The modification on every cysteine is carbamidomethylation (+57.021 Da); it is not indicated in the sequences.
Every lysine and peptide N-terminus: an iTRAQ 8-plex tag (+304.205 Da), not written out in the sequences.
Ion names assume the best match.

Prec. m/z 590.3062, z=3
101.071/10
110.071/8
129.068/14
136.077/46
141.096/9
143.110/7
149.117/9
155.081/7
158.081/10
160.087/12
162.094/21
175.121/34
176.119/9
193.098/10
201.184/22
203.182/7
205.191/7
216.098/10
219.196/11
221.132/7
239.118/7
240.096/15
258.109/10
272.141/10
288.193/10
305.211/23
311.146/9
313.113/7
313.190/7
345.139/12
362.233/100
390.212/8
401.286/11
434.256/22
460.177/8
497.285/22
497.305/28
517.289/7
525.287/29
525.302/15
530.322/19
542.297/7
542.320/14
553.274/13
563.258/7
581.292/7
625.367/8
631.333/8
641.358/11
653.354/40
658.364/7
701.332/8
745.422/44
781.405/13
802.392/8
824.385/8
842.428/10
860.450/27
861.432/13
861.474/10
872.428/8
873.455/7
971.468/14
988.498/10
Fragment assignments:
| m/z | ion |
|---|---|
| 175.12 | y1 |
| 401.29 | y3 |
| 530.32 | y4 |
| 745.42 | y6 |
| 860.45 | y7 |
| 988.50 | y8 |
| 362.23 | b1 |
| 525.30 | b2 |
| 653.35 | b3 |
| 781.41 | b4 |
| 641.36 | y5-17 |
| 842.43 | y7-18 |
| 971.47 | y8-17 |
| 497.31 | a2 |
| 625.37 | a3 |
| 216.10 | int(SQ) |
| 240.10 | int(QE-18) |
| 258.11 | int(QE) |
| 345.14 | int(SQE) |
| 101.07 | imm. Q |
| 136.08 | imm. Y |
| 305.21 | intact tag |
Proposed sequence: GYQQQDSQELLR, probability 0.99
Molecular formula: C68[13C]7H121N22[15N]O26; Monoisotopic mass: 1767.9058 Da; Precursor mass error: -5.1 ppm; Explained intensity: 54%; Cleavages seen: 9 of 11; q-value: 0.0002; Organism: Felis catus; Order not shown by the fragments: S7-Q8

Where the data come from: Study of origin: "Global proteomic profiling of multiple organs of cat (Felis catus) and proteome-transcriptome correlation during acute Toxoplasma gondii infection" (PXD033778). The sample comes from Felis catus. Sample conditions: time: 7 days post-infection. Proteolysis: trypsin. For these measurements the instrument was TripleTOF 5600.